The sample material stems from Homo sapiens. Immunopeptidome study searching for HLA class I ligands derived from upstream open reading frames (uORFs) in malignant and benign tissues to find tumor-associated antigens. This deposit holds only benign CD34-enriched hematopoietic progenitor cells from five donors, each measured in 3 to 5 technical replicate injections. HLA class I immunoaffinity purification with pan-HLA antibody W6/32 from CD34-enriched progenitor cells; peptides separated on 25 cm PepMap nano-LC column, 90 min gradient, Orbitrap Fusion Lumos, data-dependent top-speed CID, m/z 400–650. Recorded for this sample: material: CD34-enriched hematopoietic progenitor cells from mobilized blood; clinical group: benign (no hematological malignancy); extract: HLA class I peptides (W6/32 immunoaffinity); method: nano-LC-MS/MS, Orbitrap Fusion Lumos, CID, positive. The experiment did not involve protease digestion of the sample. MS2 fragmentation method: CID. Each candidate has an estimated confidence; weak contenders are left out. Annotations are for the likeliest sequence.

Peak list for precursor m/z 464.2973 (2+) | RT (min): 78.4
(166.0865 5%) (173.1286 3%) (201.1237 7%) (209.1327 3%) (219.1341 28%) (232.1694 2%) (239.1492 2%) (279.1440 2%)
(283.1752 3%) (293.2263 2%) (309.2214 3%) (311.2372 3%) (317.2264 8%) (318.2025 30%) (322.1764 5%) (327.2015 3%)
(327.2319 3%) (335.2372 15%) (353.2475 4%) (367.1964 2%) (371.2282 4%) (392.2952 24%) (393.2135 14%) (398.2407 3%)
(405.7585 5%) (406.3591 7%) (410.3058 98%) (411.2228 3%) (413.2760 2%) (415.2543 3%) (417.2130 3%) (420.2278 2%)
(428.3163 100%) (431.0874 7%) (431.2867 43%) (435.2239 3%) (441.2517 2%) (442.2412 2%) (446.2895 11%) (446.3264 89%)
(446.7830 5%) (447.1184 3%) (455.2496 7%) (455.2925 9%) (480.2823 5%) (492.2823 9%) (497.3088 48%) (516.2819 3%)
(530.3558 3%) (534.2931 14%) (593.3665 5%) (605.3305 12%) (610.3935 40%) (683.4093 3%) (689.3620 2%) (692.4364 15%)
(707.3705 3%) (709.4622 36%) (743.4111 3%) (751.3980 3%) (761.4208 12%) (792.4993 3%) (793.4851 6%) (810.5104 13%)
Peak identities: b5 497.3088, y4 431.2867, b6 610.3935, b7 709.4622, y3 318.2025, y2 219.1341, b7-NH3 692.4364, b8 810.5104, precursor-H2O^2 455.2925, y2-H2O 201.1237, b8-NH3 793.4851, b6-NH3 593.3665, b5-NH3 480.2823, b4 398.2407, NVL internal 327.2015, y5 530.3558, y7-H2O 683.4093, b8-H2O 792.4993, y4-H2O 413.2760
Candidates:
1. LLGNVLVTV (0.99)
Monoisotopic mass: 926.5801 Da | Error: -0.0 ppm | Bonds covered: 5 of 8
Likely also present: AYSIVAGVF, 2+, precursor 463.75. Ions: y1 166.0865, y3 322.1764, y4 393.2135, b4 435.2239, y5 492.2823, b5 534.2931, b6 605.3305, b8 761.4208